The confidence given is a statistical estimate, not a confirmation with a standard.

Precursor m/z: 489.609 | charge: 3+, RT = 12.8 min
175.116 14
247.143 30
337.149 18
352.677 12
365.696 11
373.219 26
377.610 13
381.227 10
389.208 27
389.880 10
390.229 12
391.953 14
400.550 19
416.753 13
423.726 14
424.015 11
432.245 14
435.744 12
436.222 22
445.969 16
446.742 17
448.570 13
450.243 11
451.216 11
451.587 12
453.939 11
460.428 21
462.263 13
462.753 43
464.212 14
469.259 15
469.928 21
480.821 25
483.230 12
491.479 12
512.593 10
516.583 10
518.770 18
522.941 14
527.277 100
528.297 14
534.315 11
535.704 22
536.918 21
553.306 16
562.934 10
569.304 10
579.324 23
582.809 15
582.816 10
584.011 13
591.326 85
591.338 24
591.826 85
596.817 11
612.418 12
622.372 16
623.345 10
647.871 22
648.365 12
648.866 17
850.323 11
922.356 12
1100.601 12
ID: ATLKEYPAVRYR - 99%
Molecular formula: C67H107N19O18 | Backbone bonds with an ion: 6 of 11 | Species: Mus musculus | Precursor neutral mass: 1465.805 Da | Residues the ladder does not order: A1-T2, P7-Y11
Identified fragments:
mz,ion
175.12,y1
381.23,y6++
432.25,y10+++
462.75,y7++
518.77,y8-NH3++
527.28,y8++
582.81,y9-NH3++
591.33,y9++
591.83,y9++ M+1
647.87,y10++

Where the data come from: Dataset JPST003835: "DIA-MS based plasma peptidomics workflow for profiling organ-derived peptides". The sample is from Mus musculus. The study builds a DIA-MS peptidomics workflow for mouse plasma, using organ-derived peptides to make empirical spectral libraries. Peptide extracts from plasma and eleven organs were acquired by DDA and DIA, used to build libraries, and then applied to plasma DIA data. Conditions of this sample: material: cerebellum; extract: endogenous peptide extract. The samples were not digested with a protease. The instrument used was timsTOF HT.